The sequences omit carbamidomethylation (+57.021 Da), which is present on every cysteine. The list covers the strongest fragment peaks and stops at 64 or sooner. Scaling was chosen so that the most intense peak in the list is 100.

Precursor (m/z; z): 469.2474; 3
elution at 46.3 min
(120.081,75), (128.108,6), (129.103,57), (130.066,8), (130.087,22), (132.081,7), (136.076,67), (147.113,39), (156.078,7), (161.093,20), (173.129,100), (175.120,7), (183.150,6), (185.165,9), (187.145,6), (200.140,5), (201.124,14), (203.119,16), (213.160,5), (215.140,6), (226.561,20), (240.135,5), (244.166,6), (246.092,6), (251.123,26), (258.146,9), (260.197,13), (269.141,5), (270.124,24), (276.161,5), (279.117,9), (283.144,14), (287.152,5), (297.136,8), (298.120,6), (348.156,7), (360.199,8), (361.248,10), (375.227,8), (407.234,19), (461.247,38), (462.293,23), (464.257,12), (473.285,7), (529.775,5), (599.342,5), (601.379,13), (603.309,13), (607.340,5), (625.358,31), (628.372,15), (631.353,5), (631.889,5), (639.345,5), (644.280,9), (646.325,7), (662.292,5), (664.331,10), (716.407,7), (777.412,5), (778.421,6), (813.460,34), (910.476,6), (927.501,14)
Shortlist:
* SIFMNPDKINAR | 0.50
* SIFMNPDKLNAR | 0.50
Precursor neutral mass: 1404.720 Da
Peak labels, taking the likeliest candidate: [(175.12, "y1"), (360.20, "y3"), (473.29, "y4"), (601.38, "y5"), (716.41, "y6"), (813.46, "y7"), (407.23, "y7++"), (927.50, "y8"), (464.26, "y8++"), (529.78, "y9++"), (603.31, "y10++"), (201.12, "b2"), (910.48, "y8-NH3"), (173.13, "a2"), (639.35, "int PDKINA"), (120.08, "imm F")]

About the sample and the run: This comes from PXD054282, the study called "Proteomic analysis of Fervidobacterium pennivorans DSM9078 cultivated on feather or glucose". organism=Fervidobacterium pennivorans DSM 9078. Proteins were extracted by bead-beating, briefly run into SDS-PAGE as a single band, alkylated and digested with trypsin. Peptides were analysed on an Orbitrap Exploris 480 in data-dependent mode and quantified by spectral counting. Conditions of this sample: strain: DSM 9078; genome: CP003260. Proteins were cut into peptides with trypsin. Run on Orbitrap Exploris 480.